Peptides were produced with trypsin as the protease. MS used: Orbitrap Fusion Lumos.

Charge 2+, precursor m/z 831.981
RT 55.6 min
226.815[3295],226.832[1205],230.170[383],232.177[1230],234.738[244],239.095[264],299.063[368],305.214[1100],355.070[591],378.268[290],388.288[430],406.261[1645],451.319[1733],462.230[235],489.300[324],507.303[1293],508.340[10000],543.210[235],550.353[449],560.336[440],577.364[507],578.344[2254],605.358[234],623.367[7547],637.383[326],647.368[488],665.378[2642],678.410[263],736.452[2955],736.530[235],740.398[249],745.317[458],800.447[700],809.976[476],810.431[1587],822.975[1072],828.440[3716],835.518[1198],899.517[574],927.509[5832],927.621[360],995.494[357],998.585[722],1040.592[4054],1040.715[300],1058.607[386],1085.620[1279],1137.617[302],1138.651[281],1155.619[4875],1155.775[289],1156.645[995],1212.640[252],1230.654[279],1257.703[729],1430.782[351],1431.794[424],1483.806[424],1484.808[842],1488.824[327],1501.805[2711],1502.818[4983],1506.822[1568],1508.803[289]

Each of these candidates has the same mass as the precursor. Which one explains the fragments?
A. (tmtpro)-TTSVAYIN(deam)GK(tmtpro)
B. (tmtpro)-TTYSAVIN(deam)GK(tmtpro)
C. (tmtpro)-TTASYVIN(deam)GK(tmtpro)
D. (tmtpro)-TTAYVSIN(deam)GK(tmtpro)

C
Matches (b and y ions) = 13 for A, 14 for B, 18 for C and 14 for D.

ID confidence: 99%
Fragment ions: 451.32 y1, 508.34 y2, 623.37 y3, 736.45 y4, 835.52 y5, 998.59 y6, 1085.62 y7, 1156.65 y8, 1257.70 y9, 406.26 b1, 507.30 b2, 578.34 b3, 665.38 b4, 828.44 b5, 927.51 b6, 1040.59 b7, 1155.62 b8, 1212.64 b9, 605.36 y3-H2O, 1138.65 y8-H2O, 489.30 b2-H2O, 560.34 b3-H2O, 647.37 b4-H2O, 810.43 b5-H2O, 1137.62 b8-H2O, 378.27 a1, 550.35 a3, 637.38 a4, 800.45 a5, 899.52 a6, 822.98 precursor-H2O(2+), 305.21 intact tag